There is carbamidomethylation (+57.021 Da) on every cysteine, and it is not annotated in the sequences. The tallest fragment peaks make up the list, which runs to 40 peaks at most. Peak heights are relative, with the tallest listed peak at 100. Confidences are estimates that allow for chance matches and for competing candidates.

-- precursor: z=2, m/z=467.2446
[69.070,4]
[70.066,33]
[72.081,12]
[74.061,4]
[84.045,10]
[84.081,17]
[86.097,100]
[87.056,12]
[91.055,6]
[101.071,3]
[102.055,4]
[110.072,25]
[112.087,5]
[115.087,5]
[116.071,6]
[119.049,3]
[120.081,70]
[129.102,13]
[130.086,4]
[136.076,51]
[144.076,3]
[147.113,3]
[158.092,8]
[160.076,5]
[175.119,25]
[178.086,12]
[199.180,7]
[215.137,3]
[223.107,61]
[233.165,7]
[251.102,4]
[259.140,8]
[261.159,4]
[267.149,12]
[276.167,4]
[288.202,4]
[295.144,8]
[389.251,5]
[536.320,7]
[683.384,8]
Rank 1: SYFFLTR
Probability: 85%
Could also be: something else (15%)
Molecular formula: C46H64N10O11 | Bond coverage: 5 of 6 | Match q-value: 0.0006 | Peptide ends: one end was not made by the enzyme | Order not shown by the fragments: S1-Y2
Peak identities: 74.06 [imm. T], 86.10 [imm. L/I], 112.09 [imm. R-17], 120.08 [imm. F], 136.08 [imm. Y], 158.09 [y1-17], 175.12 [y1], 215.14 [int. LT], 223.11 [a2], 233.17 [int. FL-28], 251.10 [b2], 259.14 [y2-17], 261.16 [int. FL], 267.15 [int. FF-28], 276.17 [y2], 295.14 [int. FF], 389.25 [y3], 536.32 [y4], 683.38 [y5]

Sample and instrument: Peptides were generated by digestion with trypsin. The experiment used HCD for fragmentation.